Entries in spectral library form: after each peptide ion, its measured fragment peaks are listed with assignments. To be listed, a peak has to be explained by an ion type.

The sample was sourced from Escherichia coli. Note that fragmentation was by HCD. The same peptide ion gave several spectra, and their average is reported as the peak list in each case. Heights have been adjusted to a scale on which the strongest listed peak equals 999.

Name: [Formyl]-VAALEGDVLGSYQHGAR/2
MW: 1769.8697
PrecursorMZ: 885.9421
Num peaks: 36
136.0759 129 Y immonium
157.1338 40 int AL-CO
171.1127 44 a2
175.1194 129 y1
185.1288 51 int AL
199.1080 473 b2
215.1398 53 int LE-CO
242.1502 148 a3
243.1333 98 int LE
246.1565 19 y2
270.1450 999 b3
284.0886 23 int EGD-H2O
300.1563 33 int LEG
302.0979 31 int EGD
303.1771 107 y3
314.1724 34 int ALE
383.2293 450 b4
415.1817 75 int LEGD
440.2366 103 y4
486.2163 46 int YQHG
512.2739 187 b5
568.2946 71 y5
666.3137 37 b7-H2O
684.3237 83 b7
731.3582 58 y6
751.3712 48 y14^2+
783.3884 49 b8
818.3914 82 y7
875.4125 445 y8
877.4325 86 prec-NH3^2+
988.4974 368 y9
1087.5634 160 y10
1202.5891 91 y11
1259.6173 326 y12
1388.6545 193 y13
1501.7374 48 y14
Confidence: secure, 99%